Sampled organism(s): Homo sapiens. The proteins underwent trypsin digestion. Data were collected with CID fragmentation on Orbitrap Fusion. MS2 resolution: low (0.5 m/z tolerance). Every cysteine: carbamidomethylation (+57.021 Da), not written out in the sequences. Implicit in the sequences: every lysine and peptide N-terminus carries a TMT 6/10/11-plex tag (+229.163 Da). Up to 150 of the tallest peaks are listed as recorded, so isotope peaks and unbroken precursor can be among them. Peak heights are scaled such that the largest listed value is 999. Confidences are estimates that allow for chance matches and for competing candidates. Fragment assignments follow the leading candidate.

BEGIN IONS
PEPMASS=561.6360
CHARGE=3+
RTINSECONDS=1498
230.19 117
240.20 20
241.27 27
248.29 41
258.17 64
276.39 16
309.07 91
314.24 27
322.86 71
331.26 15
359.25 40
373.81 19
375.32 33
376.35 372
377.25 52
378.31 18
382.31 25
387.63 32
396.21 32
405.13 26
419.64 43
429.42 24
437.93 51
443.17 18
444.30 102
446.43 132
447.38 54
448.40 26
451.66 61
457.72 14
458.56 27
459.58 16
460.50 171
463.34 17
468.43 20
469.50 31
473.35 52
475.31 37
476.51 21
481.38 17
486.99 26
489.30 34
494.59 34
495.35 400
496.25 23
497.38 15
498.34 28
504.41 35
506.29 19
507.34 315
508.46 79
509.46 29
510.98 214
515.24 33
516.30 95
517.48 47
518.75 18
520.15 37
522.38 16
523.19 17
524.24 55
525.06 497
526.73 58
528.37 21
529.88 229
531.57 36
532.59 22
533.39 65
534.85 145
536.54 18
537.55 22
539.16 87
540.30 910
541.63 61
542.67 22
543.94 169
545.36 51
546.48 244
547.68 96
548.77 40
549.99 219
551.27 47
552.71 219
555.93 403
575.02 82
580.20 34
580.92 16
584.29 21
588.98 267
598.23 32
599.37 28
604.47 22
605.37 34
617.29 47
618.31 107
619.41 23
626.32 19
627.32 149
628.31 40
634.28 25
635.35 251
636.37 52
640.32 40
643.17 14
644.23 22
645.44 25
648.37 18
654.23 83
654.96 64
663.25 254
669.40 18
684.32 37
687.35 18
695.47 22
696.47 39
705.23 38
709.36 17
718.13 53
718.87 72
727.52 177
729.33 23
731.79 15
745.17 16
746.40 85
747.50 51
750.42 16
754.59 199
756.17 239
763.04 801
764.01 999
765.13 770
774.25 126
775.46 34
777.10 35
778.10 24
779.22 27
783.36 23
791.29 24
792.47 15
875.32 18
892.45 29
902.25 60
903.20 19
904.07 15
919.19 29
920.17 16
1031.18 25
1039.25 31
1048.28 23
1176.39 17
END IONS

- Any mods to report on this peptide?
  None.

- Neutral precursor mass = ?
  Taking the proton mass 1.00728 off the m/z and then multiplying by 3 gives 1681.886 Da.

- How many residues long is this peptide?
  9 residues long.

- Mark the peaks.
  376.35 -> y1 | 507.34 -> y2 | 635.35 -> y3 | 892.45 -> y5 | 663.25 -> y8^2+ | 515.24 -> b2 | 460.50 -> b5^2+ | 525.06 -> b6^2+ | 588.98 -> b7^2+ | 618.31 -> y3-NH3 | 746.40 -> y4-H2O | 627.32 -> b3-NH3 | 555.93 -> parent-H2O^3+ | 377.25 -> y1 isotope | 508.46 -> y2 isotope | 619.41 -> y3-NH3 isotope | 628.31 -> b3-NH3 isotope | 636.37 -> y3 isotope | 747.50 -> y4-H2O isotope

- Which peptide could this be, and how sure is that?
  EREFQEQMK, high

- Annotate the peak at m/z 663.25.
  The ion at m/z 663.25 is y8^2+, corresponding to the last 8 residues (REFQEQMK), charge 2+.